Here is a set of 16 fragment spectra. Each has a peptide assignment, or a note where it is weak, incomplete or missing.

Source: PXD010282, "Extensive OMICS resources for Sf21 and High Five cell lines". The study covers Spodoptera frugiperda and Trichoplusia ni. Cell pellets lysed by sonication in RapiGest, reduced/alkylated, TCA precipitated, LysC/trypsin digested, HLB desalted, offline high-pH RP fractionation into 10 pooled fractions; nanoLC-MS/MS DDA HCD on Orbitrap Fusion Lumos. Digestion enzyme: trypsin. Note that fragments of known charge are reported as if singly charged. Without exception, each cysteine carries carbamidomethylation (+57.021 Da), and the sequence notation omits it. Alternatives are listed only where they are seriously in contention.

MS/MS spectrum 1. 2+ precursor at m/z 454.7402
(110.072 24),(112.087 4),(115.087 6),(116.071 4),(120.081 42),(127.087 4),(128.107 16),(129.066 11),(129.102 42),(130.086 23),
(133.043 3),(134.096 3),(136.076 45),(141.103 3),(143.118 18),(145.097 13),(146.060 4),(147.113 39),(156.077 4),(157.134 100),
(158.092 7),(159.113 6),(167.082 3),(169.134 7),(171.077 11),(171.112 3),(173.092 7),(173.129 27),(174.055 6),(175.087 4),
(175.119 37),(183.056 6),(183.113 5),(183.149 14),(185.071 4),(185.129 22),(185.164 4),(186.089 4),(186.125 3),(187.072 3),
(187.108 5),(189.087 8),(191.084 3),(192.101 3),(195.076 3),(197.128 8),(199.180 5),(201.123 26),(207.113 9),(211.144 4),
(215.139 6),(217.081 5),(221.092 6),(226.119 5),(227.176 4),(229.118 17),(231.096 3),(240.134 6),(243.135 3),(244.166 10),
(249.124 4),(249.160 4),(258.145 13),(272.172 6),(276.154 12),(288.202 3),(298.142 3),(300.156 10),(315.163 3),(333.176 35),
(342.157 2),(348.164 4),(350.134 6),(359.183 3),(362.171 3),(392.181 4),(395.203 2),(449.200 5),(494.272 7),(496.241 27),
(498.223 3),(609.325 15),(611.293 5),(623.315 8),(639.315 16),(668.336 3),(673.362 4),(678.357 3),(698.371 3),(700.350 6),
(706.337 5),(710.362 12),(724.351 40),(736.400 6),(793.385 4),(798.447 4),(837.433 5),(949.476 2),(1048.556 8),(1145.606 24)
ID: ALDLYGEK 99%
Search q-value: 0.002 | Precursor neutral mass: 907.466 Da
What each peak is: [(129.102, "y1-H2O"), (130.086, "y1-NH3"), (136.076, "imm. Y"), (147.113, "y1"), (157.134, "a2"), (185.129, "b2"), (258.145, "y2-H2O"), (276.154, "y2"), (300.156, "b3"), (315.163, "y3-H2O"), (333.176, "y3"), (350.134, "internal YGE"), (392.181, "internal DLY"), (449.200, "internal DLYG"), (496.241, "y4"), (609.325, "y5"), (706.337, "y6-H2O"), (724.351, "y6"), (837.433, "y7")]

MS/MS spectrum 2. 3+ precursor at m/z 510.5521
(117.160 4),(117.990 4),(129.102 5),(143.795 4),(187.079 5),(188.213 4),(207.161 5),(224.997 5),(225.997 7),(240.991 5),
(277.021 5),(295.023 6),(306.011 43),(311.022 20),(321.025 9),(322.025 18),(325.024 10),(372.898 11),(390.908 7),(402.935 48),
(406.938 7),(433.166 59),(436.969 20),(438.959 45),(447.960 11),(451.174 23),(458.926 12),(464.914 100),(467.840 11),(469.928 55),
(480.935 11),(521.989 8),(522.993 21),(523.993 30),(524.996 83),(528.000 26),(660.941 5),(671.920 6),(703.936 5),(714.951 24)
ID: SNGNETDFEMVMR 60%
Precursor neutral mass: 1528.634 Da
What each peak is: no ion series assigned

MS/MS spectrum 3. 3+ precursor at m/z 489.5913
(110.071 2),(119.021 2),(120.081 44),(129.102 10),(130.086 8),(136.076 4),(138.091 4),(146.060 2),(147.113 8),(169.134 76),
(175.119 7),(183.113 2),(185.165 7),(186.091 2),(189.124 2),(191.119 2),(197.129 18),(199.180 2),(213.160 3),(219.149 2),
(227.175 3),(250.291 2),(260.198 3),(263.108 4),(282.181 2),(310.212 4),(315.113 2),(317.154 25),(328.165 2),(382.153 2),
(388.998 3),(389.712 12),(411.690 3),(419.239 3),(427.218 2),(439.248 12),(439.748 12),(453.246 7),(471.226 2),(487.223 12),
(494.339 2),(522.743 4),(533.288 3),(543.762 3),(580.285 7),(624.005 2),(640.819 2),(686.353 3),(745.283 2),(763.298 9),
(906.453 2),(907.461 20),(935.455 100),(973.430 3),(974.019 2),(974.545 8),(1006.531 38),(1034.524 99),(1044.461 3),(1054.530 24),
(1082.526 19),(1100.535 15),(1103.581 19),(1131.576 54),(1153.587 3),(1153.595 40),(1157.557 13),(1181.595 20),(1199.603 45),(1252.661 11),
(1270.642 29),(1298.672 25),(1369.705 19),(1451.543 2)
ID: no peptide assigned
Precursor neutral mass: 1465.752 Da

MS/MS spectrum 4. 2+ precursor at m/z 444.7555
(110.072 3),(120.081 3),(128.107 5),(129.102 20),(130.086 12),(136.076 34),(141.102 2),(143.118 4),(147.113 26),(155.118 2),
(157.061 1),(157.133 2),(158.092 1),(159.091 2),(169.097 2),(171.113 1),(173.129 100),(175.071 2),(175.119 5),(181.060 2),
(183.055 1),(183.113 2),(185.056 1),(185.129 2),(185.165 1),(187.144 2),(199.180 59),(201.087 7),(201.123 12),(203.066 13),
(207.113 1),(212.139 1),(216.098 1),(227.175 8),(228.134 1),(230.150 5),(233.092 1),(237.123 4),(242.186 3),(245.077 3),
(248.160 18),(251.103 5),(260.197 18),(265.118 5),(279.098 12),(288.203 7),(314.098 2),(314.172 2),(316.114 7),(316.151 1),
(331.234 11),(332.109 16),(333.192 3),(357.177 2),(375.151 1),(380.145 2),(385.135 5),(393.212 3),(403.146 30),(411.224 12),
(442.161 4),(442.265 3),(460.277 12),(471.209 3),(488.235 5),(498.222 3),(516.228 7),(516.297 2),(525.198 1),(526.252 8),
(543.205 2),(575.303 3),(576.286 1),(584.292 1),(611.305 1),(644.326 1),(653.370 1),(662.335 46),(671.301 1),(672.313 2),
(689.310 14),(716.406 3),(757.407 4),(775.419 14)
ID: LLSDEALK 99%
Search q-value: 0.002 | Precursor neutral mass: 887.496 Da
What each peak is: [(129.102, "y1-H2O"), (130.086, "y1-NH3"), (147.113, "y1"), (199.180, "a2"), (227.175, "b2"), (242.186, "y2-H2O"), (260.197, "y2"), (314.098, "internal SDE-H2O"), (314.172, "internal EAL"), (316.114, "internal DEA"), (316.151, "internal LSD"), (331.234, "y3"), (332.109, "internal SDE"), (403.146, "internal SDEA"), (411.224, "b4-H2O"), (442.265, "y4-H2O"), (460.277, "y4"), (575.303, "y5"), (611.305, "b6-H2O"), (644.326, "y6-H2O"), (662.335, "y6"), (757.407, "y7-H2O"), (775.419, "y7")]

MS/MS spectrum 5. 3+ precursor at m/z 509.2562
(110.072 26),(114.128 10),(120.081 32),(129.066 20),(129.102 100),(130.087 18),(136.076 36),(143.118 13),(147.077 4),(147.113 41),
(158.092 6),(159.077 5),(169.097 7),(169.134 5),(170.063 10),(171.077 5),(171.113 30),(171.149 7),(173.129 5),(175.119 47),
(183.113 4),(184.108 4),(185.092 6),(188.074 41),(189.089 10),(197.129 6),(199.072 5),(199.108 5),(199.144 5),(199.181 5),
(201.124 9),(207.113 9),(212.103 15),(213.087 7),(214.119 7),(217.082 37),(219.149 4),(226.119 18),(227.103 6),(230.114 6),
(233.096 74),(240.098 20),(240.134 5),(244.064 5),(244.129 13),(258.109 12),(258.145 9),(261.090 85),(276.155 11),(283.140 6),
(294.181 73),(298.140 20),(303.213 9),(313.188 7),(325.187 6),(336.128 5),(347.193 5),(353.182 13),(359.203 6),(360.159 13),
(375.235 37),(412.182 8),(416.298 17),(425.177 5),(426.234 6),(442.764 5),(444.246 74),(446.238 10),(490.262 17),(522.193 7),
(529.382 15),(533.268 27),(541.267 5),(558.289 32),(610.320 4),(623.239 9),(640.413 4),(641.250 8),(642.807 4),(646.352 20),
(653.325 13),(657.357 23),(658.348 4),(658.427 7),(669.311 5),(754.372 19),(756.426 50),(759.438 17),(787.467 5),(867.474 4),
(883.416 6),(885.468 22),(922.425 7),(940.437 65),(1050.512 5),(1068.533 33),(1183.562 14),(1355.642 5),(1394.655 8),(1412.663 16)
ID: LGATDKGETYDSIR 99%
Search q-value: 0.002 | Organism: Spodoptera frugiperda | Precursor neutral mass: 1524.747 Da
What each peak is: [(136.076, "imm. Y"), (143.118, "a2"), (158.092, "y1-NH3"), (171.113, "b2"), (175.119, "y1"), (212.103, "internal GAT-H2O"), (230.114, "internal GAT"), (325.187, "b4-H2O"), (375.235, "y3"), (490.262, "y4"), (642.807, "y11++"), (653.325, "y5"), (754.372, "y6"), (883.416, "y7"), (922.425, "y8-H2O"), (940.437, "y8"), (1068.533, "y9"), (1183.562, "y10"), (1355.642, "y12"), (1394.655, "y13-H2O"), (1412.663, "y13")]

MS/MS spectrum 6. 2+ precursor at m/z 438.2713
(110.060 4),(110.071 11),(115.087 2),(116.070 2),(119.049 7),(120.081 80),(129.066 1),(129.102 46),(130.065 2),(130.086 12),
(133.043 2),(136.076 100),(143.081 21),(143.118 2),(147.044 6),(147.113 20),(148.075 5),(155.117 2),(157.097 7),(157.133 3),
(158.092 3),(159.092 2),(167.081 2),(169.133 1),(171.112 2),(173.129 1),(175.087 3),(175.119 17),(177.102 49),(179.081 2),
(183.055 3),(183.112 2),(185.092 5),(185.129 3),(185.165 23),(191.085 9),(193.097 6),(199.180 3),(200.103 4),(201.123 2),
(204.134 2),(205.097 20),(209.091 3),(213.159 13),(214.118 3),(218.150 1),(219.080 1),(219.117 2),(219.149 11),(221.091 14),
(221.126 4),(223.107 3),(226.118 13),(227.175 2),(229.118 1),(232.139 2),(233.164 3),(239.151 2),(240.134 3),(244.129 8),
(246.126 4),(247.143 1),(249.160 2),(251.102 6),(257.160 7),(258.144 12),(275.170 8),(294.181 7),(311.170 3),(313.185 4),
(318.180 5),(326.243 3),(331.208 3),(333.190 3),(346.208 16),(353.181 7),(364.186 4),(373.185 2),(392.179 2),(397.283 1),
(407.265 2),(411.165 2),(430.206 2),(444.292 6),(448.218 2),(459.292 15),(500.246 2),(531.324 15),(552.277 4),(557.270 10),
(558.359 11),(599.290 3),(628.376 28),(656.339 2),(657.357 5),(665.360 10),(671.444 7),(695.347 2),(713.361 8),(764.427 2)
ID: GFLVIAQK 95%
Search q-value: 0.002 | Precursor neutral mass: 874.528 Da
What each peak is: [(120.081, "imm. F"), (129.102, "y1-H2O"), (130.086, "y1-NH3"), (147.113, "y1"), (177.102, "a2"), (205.097, "b2"), (257.160, "y2-H2O"), (258.144, "y2-NH3"), (275.170, "y2"), (313.185, "internal IAQ"), (318.180, "b3"), (326.243, "internal LVI"), (346.208, "y3"), (397.283, "internal LVIA"), (459.292, "y4"), (558.359, "y5"), (671.444, "y6")]

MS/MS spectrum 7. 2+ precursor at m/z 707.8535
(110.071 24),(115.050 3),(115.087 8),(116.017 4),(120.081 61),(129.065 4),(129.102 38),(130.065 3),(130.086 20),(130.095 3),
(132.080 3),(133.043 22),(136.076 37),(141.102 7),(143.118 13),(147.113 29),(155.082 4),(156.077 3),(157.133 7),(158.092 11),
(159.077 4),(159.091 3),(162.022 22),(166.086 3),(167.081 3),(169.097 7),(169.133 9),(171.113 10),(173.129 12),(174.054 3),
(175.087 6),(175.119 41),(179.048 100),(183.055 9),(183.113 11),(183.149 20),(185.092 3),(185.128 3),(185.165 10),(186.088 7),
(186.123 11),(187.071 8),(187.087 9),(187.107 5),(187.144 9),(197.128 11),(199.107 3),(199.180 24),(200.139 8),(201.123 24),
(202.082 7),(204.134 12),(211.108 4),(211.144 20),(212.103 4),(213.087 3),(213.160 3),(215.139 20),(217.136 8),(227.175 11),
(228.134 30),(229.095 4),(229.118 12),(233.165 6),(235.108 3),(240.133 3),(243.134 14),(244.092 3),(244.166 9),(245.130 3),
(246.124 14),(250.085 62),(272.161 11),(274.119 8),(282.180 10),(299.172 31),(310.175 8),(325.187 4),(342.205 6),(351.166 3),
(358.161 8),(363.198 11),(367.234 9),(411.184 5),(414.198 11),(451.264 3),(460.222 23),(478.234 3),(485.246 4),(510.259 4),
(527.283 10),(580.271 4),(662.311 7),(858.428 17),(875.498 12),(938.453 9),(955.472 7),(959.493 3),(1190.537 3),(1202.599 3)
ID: not identified
Precursor neutral mass: 1413.692 Da

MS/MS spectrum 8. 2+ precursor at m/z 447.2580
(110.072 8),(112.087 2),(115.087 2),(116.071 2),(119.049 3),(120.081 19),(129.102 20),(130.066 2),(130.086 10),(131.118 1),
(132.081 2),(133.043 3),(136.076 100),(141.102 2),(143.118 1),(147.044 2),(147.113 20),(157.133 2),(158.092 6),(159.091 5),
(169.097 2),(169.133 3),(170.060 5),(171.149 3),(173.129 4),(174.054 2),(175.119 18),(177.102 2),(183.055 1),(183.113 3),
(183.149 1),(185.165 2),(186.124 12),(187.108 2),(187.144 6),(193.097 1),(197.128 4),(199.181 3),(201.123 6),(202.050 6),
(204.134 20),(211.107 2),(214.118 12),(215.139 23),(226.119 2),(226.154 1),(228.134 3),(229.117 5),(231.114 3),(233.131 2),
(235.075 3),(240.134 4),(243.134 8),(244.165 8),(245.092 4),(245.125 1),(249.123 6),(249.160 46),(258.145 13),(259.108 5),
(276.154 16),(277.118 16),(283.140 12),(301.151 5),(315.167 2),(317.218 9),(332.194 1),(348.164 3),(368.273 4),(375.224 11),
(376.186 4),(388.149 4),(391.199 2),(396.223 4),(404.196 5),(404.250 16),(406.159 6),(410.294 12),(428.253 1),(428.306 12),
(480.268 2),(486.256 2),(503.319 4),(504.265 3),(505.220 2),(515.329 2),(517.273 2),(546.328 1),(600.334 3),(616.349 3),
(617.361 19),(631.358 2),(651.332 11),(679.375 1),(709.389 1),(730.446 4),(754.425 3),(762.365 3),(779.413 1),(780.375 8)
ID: YINVSLGK 99%
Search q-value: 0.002 | Precursor neutral mass: 892.501 Da
What each peak is: [(129.102, "y1-H2O"), (130.086, "y1-NH3"), (136.076, "imm. Y"), (147.113, "y1"), (186.124, "y2-H2O"), (187.108, "y2-NH3"), (204.134, "y2"), (240.134, "internal SLG-H2O"), (249.160, "a2"), (258.145, "internal SLG"), (283.140, "internal NVS-H2O"), (301.151, "internal NVS"), (317.218, "y3"), (391.199, "b3"), (404.250, "y4"), (503.319, "y5"), (600.334, "y6-NH3"), (617.361, "y6"), (730.446, "y7")]

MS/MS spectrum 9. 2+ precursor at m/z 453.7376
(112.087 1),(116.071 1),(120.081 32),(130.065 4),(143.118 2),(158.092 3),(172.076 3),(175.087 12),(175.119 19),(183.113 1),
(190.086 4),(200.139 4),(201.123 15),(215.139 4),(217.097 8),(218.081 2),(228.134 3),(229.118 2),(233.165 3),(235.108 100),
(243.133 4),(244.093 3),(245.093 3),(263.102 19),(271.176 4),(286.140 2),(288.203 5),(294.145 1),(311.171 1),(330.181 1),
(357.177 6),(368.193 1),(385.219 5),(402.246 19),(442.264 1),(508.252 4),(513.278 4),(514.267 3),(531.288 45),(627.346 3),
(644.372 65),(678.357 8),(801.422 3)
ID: DFLENIR 75%; else DFLENLR 10%
Precursor neutral mass: 905.461 Da
What each peak is (top candidate): [(112.087, "imm. R-NH3"), (120.081, "imm. F"), (158.092, "y1-NH3"), (175.119, "y1"), (200.139, "internal NI-CO"), (215.139, "internal LE-CO"), (228.134, "internal NI"), (235.108, "a2"), (243.133, "internal LE"), (244.093, "internal EN"), (245.093, "b2-H2O"), (263.102, "b2"), (271.176, "y2-NH3"), (288.203, "y2"), (357.177, "internal LEN"), (385.219, "y3-NH3"), (402.246, "y3"), (513.278, "y4-H2O"), (514.267, "y4-NH3"), (531.288, "y4"), (627.346, "y5-NH3"), (644.372, "y5")]

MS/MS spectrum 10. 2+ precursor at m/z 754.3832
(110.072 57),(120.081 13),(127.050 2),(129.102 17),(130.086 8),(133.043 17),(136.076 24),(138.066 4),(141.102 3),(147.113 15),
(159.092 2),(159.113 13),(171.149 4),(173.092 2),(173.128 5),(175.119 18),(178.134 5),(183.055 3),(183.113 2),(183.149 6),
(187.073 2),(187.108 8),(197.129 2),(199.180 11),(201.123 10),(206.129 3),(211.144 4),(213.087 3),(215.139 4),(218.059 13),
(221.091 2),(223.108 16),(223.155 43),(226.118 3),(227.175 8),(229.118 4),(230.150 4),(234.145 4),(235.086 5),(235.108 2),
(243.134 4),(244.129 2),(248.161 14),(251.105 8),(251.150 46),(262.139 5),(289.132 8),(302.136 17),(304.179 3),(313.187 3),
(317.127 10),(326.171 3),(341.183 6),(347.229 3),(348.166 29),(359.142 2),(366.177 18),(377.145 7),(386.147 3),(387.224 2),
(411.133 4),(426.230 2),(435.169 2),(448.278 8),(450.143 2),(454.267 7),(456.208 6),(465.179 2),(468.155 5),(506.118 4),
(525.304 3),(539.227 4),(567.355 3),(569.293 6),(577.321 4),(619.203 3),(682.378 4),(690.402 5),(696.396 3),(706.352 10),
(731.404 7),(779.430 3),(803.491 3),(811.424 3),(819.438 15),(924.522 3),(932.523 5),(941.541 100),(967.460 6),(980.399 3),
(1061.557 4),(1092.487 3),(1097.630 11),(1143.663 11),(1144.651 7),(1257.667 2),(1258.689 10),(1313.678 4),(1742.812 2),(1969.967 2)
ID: none found
Precursor neutral mass: 1506.752 Da

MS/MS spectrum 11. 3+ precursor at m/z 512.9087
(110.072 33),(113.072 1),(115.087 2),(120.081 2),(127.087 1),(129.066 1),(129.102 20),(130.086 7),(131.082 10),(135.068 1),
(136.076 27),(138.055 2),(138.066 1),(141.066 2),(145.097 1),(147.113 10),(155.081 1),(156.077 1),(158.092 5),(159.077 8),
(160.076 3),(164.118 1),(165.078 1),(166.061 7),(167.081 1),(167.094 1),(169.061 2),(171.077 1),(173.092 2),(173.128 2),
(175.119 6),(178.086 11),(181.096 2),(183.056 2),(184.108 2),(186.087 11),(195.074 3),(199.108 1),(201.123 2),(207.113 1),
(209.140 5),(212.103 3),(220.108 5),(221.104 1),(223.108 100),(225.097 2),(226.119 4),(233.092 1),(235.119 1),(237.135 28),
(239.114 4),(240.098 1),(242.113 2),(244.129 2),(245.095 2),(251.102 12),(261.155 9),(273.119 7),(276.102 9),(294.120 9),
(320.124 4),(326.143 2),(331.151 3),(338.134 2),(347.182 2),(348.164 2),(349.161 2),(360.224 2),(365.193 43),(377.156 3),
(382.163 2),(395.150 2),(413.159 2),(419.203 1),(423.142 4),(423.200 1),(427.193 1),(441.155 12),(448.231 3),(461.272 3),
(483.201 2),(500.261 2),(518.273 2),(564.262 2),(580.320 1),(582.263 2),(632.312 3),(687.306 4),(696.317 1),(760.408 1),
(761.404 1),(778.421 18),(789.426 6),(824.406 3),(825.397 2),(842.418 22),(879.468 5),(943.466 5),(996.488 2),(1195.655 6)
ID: SYSANATPM[+15.9949]HTVNK 98%
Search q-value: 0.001 | Organism: Spodoptera frugiperda | Precursor neutral mass: 1535.704 Da
What each peak is: [(110.072, "imm. H"), (129.102, "y1-H2O"), (130.086, "y1-NH3"), (131.082, "y2++"), (136.076, "imm. Y"), (141.066, "internal SA-H2O"), (145.097, "internal AT-CO"), (147.113, "y1"), (155.081, "internal AT-H2O"), (158.092, "internal AN-CO"), (159.077, "internal SA"), (173.092, "internal AT"), (173.128, "internal TV-CO"), (181.096, "internal TP-H2O"), (186.087, "internal AN"), (199.108, "internal TP"), (201.123, "internal TV"), (221.104, "internal HT-H2O"), (223.108, "a2"), (233.092, "b2-H2O"), (239.114, "internal HT"), (244.129, "y2-NH3"), (245.095, "internal PM[+15.9949]"), (251.102, "b2"), (261.155, "y2"), (273.119, "internal SAN"), (320.124, "b3-H2O"), (338.134, "b3"), (360.224, "y3"), (461.272, "y4"), (483.201, "internal TPM[+15.9949]H"), (580.320, "y5-H2O"), (696.317, "internal PM[+15.9949]HTVN"), (778.421, "y7-CH4SO"), (824.406, "y7-H2O"), (825.397, "y7-NH3"), (842.418, "y7"), (879.468, "y8-CH4SO"), (943.466, "y8"), (996.488, "y9-H2O")]

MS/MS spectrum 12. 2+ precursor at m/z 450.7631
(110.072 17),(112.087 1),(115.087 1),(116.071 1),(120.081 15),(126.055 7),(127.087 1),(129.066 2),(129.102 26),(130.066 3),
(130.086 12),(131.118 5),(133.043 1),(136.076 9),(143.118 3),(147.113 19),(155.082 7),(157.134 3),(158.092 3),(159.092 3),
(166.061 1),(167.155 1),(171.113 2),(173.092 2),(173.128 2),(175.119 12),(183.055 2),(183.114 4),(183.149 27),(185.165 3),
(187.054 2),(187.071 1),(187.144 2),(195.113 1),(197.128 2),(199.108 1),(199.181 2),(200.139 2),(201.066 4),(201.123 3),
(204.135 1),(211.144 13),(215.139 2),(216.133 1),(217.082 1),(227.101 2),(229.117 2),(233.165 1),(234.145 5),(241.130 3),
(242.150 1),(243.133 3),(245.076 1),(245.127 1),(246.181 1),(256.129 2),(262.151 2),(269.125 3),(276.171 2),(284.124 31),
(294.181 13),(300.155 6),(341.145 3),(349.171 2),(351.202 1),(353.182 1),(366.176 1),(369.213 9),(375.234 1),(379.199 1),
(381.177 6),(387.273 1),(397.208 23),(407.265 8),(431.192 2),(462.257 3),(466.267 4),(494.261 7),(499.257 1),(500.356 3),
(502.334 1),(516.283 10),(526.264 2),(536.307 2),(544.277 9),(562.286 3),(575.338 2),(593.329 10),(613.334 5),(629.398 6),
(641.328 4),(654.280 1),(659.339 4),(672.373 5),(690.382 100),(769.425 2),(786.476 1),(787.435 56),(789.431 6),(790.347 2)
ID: IPPGELFK 99%
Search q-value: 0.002 | Organism: Spodoptera frugiperda | Precursor neutral mass: 899.512 Da
What each peak is: [(120.081, "imm. F"), (127.087, "internal PG-CO"), (129.102, "y1-H2O"), (130.086, "y1-NH3"), (147.113, "y1"), (155.082, "internal PG"), (183.149, "a2"), (187.071, "internal GE"), (195.113, "internal PP"), (211.144, "b2"), (215.139, "internal EL-CO"), (243.133, "internal EL"), (276.171, "y2-H2O"), (284.124, "internal PGE"), (294.181, "y2"), (300.155, "internal GEL"), (381.177, "internal PPGE"), (397.208, "internal PGEL"), (407.265, "y3"), (466.267, "a5"), (494.261, "b5"), (536.307, "y4"), (544.277, "internal PGELF"), (593.329, "y5"), (641.328, "internal PPGELF"), (672.373, "y6-H2O"), (690.382, "y6"), (769.425, "y7-H2O"), (787.435, "y7")]

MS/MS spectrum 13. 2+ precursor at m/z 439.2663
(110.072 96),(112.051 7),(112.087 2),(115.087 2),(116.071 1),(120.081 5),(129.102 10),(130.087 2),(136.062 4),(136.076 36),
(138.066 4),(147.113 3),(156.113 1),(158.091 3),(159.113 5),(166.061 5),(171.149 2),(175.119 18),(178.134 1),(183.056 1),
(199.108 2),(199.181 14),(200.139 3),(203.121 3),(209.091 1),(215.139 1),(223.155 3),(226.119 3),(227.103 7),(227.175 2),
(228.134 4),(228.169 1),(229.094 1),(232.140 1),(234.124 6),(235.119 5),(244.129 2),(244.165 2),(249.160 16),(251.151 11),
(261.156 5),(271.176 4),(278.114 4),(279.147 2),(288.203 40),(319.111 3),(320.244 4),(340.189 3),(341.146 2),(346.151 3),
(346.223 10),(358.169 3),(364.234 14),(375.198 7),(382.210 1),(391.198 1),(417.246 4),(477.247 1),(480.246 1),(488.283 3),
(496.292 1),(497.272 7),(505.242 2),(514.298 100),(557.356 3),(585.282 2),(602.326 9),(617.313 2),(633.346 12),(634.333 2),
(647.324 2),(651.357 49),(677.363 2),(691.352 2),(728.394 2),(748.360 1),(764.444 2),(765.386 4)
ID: LLHPELR 95%
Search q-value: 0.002 | Precursor neutral mass: 876.518 Da
What each peak is: [(110.072, "imm. H"), (112.087, "imm. R-NH3"), (158.091, "y1-NH3"), (175.119, "y1"), (199.108, "internal PE-CO"), (199.181, "a2"), (209.091, "internal PE-H2O"), (223.155, "internal LH-CO"), (227.103, "internal PE"), (227.175, "b2"), (235.119, "internal HP"), (251.151, "internal LH"), (271.176, "y2-NH3"), (288.203, "y2"), (340.189, "internal PEL"), (346.223, "b3-H2O"), (364.234, "b3"), (417.246, "y3"), (477.247, "internal LHPE"), (496.292, "y4-H2O"), (497.272, "y4-NH3"), (514.298, "y4"), (633.346, "y5-H2O"), (634.333, "y5-NH3"), (651.357, "y5"), (764.444, "y6")]

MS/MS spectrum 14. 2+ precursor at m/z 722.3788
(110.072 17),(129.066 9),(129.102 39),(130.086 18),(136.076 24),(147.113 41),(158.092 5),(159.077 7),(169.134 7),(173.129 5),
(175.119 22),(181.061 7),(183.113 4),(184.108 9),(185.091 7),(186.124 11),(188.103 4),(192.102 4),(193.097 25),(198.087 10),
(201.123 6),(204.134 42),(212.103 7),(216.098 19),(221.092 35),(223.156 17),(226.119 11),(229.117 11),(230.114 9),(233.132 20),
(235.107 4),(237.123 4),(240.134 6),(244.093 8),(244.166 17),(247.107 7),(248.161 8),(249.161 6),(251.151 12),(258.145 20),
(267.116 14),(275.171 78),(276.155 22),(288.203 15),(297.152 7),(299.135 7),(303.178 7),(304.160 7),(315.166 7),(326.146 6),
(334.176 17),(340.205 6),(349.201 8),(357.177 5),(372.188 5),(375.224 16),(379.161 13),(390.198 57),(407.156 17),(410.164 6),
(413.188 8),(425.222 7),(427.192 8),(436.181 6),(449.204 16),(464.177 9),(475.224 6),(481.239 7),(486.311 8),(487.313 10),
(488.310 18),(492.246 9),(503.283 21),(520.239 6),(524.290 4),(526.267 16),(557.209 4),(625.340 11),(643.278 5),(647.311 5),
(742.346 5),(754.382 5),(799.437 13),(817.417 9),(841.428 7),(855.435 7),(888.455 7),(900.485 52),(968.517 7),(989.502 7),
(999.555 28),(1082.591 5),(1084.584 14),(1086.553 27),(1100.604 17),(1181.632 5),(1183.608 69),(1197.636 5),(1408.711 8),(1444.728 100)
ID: unassigned
Precursor neutral mass: 1442.743 Da

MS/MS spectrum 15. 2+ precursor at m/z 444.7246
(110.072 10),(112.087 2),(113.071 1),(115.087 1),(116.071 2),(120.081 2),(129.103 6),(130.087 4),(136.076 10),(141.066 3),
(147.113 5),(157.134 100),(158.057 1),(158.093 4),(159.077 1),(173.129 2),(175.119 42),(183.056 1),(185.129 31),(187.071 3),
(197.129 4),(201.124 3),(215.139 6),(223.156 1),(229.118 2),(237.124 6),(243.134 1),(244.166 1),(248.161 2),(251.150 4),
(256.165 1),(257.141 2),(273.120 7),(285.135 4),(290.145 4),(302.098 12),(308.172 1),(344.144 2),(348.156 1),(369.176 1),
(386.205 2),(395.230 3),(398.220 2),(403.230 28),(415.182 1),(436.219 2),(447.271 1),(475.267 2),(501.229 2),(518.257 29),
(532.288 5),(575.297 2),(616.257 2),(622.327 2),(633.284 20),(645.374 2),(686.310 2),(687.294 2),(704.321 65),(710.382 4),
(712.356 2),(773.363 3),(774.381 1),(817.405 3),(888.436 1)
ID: ALADDLDR 99%
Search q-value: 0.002 | Precursor neutral mass: 887.435 Da
What each peak is: [(112.087, "imm. R-NH3"), (157.134, "a2"), (158.093, "y1-NH3"), (159.077, "internal AD-CO"), (175.119, "y1"), (185.129, "b2"), (187.071, "internal AD"), (201.124, "internal DL-CO"), (229.118, "internal DL"), (256.165, "b3"), (273.120, "y2-NH3"), (290.145, "y2"), (302.098, "internal ADD"), (344.144, "internal DDL"), (386.205, "y3-NH3"), (403.230, "y3"), (415.182, "internal LADD"), (501.229, "y4-NH3"), (518.257, "y4"), (616.257, "y5-NH3"), (633.284, "y5"), (686.310, "y6-H2O"), (687.294, "y6-NH3"), (704.321, "y6"), (817.405, "y7"), (888.436, "precursor")]

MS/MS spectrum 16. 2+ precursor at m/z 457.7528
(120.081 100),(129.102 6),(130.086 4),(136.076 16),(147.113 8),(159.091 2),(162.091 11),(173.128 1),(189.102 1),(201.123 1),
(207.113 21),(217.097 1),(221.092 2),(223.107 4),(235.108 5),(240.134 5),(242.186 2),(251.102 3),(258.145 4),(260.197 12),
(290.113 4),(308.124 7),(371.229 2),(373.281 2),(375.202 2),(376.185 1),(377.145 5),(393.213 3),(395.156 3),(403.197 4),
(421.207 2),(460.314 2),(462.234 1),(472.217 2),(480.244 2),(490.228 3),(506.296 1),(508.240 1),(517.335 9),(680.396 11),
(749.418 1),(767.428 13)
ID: FSYGSILK 98%
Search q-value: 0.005 | Precursor neutral mass: 913.491 Da
What each peak is: [(120.081, "imm. F"), (129.102, "y1-H2O"), (130.086, "y1-NH3"), (136.076, "imm. Y"), (147.113, "y1"), (173.128, "internal SI-CO"), (201.123, "internal SI"), (207.113, "a2"), (217.097, "b2-H2O"), (221.092, "internal YG"), (223.107, "internal SY-CO"), (235.108, "b2"), (240.134, "internal GSI-H2O"), (242.186, "y2-H2O"), (251.102, "internal SY"), (258.145, "internal GSI"), (260.197, "y2"), (290.113, "internal SYG-H2O"), (308.124, "internal SYG"), (371.229, "internal GSIL"), (373.281, "y3"), (395.156, "internal SYGS"), (421.207, "internal YGSI"), (460.314, "y4"), (517.335, "y5"), (680.396, "y6"), (749.418, "y7-H2O"), (767.428, "y7")]